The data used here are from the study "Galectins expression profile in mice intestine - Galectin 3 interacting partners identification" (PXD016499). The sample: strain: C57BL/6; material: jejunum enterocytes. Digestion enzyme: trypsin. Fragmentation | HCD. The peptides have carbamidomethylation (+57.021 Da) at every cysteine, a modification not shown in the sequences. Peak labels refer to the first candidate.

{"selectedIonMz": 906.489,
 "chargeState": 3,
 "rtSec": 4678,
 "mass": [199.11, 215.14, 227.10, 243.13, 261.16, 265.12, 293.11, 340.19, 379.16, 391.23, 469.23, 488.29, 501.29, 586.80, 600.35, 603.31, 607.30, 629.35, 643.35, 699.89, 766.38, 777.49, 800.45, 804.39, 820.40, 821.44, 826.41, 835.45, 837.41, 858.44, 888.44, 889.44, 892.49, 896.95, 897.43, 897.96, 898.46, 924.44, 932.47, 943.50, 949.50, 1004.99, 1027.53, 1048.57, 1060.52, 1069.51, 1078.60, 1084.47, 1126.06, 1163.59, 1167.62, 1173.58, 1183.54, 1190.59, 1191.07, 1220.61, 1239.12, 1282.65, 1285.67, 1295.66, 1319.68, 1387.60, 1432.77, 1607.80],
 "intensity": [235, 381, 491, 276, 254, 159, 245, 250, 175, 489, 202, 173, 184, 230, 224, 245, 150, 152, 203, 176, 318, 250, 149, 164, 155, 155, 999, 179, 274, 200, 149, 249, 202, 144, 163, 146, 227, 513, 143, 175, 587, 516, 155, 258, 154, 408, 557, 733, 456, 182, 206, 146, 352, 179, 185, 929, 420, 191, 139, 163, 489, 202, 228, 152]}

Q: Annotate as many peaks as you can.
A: y12 at 1220.61, y9 at 949.50, y3 at 391.23, y13 at 1319.68, y10 at 1048.57, b10^2 at 586.80, y14 at 1432.77, b5 at 600.35, b11^2 at 643.35, y8 at 892.49, b7 at 858.44, b4 at 501.29, y11 at 1163.59, b15^2 at 835.45, b12^2 at 699.89, b8-H2O at 897.43, y7 at 821.44, y5 at 607.30, y9-NH3 at 932.47, b11 at 1285.67

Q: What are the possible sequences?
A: KCIVVEEGKEILVGDVGATITDPFK (confidence 99%)
Apparently also in the isolation window: YTNLSYIGEGAYGM(+15.99)VCSAYDNLNK (3+, m/z 907.08): y2 at 261.16, b2 at 265.12, b3 at 379.16, y4 at 488.29, y5 at 603.31, y6 at 766.38, y7 at 837.41, y8 at 924.44, y9 at 1084.47, y10 at 1183.54, y12 at 1387.60